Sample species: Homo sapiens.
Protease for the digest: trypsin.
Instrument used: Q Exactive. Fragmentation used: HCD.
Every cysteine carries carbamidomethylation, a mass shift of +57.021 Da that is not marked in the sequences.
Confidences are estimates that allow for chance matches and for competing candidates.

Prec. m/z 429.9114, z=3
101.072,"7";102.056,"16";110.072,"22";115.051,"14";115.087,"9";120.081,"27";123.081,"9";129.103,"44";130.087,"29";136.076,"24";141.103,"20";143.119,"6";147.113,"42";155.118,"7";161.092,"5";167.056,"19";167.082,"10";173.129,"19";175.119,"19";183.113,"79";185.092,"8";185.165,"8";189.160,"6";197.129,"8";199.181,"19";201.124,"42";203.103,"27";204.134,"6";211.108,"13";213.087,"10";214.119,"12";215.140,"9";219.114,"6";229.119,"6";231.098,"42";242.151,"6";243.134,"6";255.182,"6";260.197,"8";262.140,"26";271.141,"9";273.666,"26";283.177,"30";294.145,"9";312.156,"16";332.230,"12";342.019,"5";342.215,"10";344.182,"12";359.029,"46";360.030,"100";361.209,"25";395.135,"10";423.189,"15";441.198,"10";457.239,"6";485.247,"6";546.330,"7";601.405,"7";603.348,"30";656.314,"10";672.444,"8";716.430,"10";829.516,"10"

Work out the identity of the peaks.
y1 at 147.113 | y2 at 262.140 | y3 at 361.209 | y4 at 603.348 | y5 at 716.430 | y6 at 829.516 | b2 at 229.119 | y1-H2O at 129.103 | y1-NH3 at 130.087 | y3-NH3 at 344.182 | b2-H2O at 211.108 | b3-H2O at 312.156 | b4-H2O at 441.198 | a1 at 102.056 | a2 at 201.124 | internal K[GG]VD at 457.239

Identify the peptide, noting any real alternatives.
EVTELIK[GG]VDK
Estimated probability: 99%

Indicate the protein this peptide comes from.
Transcription initiation factor IIA subunit 2 (GTF2A2, P52657), residues 83 to 92.

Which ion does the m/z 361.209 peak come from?
That peak, m/z 361.209, is y3: the last 3 residues (VDK), charge 1+.

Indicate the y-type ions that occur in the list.
y1, y2, y3, y4, y5 and y6.